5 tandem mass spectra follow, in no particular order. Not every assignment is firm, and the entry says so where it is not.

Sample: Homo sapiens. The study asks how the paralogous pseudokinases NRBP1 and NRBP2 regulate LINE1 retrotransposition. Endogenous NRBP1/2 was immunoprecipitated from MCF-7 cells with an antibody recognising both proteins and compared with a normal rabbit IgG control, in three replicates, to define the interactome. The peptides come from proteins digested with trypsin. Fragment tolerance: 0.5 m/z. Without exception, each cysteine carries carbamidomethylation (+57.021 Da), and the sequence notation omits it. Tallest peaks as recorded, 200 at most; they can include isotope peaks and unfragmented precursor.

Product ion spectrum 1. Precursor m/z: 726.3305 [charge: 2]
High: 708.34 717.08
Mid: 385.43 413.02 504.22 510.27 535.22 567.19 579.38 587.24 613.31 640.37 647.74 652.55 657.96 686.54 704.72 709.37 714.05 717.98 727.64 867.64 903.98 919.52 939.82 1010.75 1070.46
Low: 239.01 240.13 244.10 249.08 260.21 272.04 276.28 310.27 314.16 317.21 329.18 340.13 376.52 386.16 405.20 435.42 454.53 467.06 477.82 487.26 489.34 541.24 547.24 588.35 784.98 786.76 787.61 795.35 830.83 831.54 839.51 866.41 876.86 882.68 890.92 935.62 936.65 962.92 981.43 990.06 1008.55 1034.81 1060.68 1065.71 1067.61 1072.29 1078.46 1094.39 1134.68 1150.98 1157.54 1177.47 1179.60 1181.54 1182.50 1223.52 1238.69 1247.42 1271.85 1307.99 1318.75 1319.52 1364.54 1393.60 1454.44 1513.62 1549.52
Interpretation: (+26)-MIDM(ox)GFEPDVQK (40%)
Marked peaks: {"386.16": "b3", "489.34": "y4", "647.74": "y11(2+)", "717.08": "p-18(2+)", "866.41": "b7", "919.52": "y8", "1078.46": "b9", "1177.47": "b10", "1181.54": "y10"}

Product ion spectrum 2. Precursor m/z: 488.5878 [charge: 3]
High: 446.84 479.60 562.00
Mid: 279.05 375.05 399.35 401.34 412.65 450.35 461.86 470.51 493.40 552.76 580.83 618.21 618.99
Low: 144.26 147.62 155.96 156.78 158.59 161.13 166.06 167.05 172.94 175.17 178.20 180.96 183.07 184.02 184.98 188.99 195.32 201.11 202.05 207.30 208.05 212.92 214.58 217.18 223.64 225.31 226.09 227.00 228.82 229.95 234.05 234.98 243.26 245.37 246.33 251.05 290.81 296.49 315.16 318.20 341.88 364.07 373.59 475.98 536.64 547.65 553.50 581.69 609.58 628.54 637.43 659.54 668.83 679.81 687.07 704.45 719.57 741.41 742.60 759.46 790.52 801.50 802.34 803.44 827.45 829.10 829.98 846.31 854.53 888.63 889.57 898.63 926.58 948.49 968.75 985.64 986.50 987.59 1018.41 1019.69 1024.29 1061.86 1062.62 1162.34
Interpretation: DLLHPSPEEE(me)KR (75%); DLLHPSPEE(me)EKR (5%)
The site of the modification is ambiguous.
Marked peaks (top candidate): {"175.17": "y1", "375.05": "y9(3+)", "401.34": "y6(2+)", "412.65": "y10(3+)", "450.35": "y11(3+)", "493.40": "y8(2+)", "562.00": "y9(2+)", "618.21": "y10(2+)", "704.45": "y5", "801.50": "y6", "802.34": "y6 iso1", "888.63": "y7", "889.57": "b8", "985.64": "y8", "986.50": "y8 iso1"}

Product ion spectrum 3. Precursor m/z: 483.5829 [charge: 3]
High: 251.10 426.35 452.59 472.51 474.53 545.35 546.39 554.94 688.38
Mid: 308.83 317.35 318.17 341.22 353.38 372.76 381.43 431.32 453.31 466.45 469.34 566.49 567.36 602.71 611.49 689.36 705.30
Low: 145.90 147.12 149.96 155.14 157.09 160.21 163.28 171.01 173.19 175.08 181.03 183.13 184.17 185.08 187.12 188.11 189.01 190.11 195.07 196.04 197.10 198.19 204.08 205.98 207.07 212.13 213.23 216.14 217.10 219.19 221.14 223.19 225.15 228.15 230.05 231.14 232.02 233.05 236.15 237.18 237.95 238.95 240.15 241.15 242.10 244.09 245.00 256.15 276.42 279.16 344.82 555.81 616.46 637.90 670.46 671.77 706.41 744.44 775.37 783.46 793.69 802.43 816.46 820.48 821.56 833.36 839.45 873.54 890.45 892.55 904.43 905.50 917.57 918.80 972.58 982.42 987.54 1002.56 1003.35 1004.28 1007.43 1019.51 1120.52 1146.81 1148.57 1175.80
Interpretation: KVIQM(ox)QCNLE(me)R (90%)
Bonds covered: 9 of 10
Marked peaks: {"175.08": "y1", "216.14": "y3(2+)", "228.15": "b2", "308.83": "b5(2+)", "318.17": "y2", "341.22": "b3", "353.38": "y5(2+)", "372.76": "b6(2+)", "431.32": "y3", "452.59": "b7(2+)", "469.34": "b4", "545.35": "y4", "554.94": "y8(2+)", "566.49": "b9(2+)", "611.49": "y9(2+)", "616.46": "b5", "637.90": "b10(2+)", "705.30": "y5", "706.41": "y5 iso1", "744.44": "b6", "816.46": "y6-17", "833.36": "y6"}

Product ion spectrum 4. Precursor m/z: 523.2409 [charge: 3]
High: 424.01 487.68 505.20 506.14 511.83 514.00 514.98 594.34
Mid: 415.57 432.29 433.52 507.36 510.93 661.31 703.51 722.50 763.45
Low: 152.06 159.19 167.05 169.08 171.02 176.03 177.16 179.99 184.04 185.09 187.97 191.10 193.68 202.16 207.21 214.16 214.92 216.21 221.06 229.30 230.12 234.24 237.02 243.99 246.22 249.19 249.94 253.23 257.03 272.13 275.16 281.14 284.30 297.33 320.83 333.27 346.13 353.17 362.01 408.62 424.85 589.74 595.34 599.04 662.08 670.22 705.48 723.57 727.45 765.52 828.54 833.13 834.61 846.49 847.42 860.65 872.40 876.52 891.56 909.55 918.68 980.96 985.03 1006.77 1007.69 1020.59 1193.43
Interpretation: NDKSEEE(me)QSSSSVK (75%); NDKSEE(me)EQSSSSVK (5%); NDKSE(me)EEQSSSSVK (5%)
The site of the modification is ambiguous.
Marked peaks (top candidate): {"202.16": "a2", "230.12": "b2", "333.27": "y3", "362.01": "y7(2+)", "415.57": "b7-17(2+)", "424.01": "b7(2+)", "487.68": "b8(2+)", "594.34": "y6", "595.34": "y6 iso1", "670.22": "y12(2+)", "703.51": "b6", "705.48": "y7-17", "722.50": "y7", "723.57": "y7 iso1", "727.45": "y13(2+)", "846.49": "b7", "847.42": "b7 iso1"}

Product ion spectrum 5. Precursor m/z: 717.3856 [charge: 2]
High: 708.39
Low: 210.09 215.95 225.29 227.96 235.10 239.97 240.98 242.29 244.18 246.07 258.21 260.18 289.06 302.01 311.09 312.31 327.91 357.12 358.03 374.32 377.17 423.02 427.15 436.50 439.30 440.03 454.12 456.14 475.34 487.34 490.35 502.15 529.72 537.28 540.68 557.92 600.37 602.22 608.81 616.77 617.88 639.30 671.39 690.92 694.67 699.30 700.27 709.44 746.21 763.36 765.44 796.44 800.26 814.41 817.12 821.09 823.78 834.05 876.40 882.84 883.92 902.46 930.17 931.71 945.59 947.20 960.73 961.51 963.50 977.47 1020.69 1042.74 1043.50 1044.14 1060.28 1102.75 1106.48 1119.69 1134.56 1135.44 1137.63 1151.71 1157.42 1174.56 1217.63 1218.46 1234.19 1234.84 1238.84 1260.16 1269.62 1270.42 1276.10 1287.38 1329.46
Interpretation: QAQE(me)YEALLNIK (65%); QAQEYE(me)ALLNIK (25%)
The site of the modification is ambiguous.
Marked peaks (top candidate): {"260.18": "y2", "357.12": "y3-17", "358.03": "y3-17 iso1", "374.32": "y3", "487.34": "y4", "600.37": "y5", "671.39": "y6", "708.39": "p-18(2+)", "746.21": "b6-17", "800.26": "y7", "817.12": "b7-17", "930.17": "b8-17", "947.20": "b8", "963.50": "y8", "1060.28": "b9", "1106.48": "y9"}